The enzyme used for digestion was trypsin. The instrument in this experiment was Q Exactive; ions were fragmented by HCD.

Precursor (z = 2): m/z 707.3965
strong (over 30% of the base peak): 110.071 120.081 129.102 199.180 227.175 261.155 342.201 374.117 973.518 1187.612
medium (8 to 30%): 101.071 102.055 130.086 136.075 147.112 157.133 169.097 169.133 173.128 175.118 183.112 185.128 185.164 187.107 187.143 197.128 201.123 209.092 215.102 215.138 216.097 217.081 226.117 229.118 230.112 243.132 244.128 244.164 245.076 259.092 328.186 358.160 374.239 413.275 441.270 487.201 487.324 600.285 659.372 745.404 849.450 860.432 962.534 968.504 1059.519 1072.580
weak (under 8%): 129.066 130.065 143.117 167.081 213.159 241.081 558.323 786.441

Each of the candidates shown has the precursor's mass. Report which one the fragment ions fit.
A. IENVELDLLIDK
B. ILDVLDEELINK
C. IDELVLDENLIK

Answer: B

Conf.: confident, 99%
Peak annotations:
  199.180 a2
  342.201 b3
  227.175 b2
  1187.612 y10
  129.102 y1-H2O
  973.518 y8
  374.117 int. DEE
  261.155 y2
  860.432 y7
  487.201 int. LDEE
  441.270 b4
  328.186 int. LDV
  147.112 y1
  374.239 y3
  413.275 a4
  487.324 y4
  130.086 y1-NH3
  1072.580 y9
  244.128 y2-NH3
  358.160 int. LDE
  745.404 y6
  102.055 immonium E